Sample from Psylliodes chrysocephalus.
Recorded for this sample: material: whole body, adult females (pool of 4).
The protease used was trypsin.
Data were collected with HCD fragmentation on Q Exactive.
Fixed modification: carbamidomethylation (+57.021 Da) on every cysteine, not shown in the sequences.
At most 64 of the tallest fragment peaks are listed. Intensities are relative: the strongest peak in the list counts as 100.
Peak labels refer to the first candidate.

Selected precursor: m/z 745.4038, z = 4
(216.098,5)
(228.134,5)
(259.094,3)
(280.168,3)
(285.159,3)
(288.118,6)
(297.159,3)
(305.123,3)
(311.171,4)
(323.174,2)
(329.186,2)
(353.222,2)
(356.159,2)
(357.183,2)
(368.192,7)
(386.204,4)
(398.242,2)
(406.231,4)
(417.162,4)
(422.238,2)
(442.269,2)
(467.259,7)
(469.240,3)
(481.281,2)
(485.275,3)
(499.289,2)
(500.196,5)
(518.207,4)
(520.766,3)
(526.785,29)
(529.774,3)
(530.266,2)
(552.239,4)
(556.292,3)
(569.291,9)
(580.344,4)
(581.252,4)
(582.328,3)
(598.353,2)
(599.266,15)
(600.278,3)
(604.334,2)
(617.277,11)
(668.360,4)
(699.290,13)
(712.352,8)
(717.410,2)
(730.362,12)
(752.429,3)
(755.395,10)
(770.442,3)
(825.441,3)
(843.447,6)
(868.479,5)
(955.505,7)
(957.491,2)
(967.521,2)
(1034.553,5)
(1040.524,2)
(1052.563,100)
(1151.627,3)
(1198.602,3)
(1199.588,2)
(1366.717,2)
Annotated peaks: 216.10 [internal NT] | 228.13 [internal IN] | 259.09 [internal EE] | 288.12 [b3] | 386.20 [internal GINT] | 398.24 [internal LGIN] | 406.23 [y4] | 417.16 [b4] | 442.27 [internal IINT] | 500.20 [b5-H2O] | 518.21 [b5] | 526.79 [y10^2] | 569.29 [y5] | 599.27 [b6-H2O] | 617.28 [b6] | 668.36 [y6] | 712.35 [b7-H2O] | 730.36 [b7] | 755.40 [y7] | 825.44 [b8-H2O] | 843.45 [b8] | 868.48 [y8] | 955.51 [y9] | 957.49 [b9] | 1034.55 [y10-H2O] | 1040.52 [b10-H2O] | 1052.56 [y10] | 1151.63 [y11] | 1198.60 [b12-H2O] | 1199.59 [b12-NH3] | 1366.72 [y13]
Matches: {"SAEETVIINTASILGINTVPSLSVYSATK": 0.99}
Theoretical neutral mass: 2977.5859 Da
Precursor mass error: +0.0 ppm
Intensity explained: 72%
Backbone bonds with an ion: 16 of 28
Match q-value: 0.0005
Protein: Alcohol dehydrogenase (PSYICH_LOCUS13009, A0A9P0GIU0)
Protein's organism: Psylliodes chrysocephalus
Residues the ladder does not order: S1-E3, T10-I16, N17-T18, S26-K29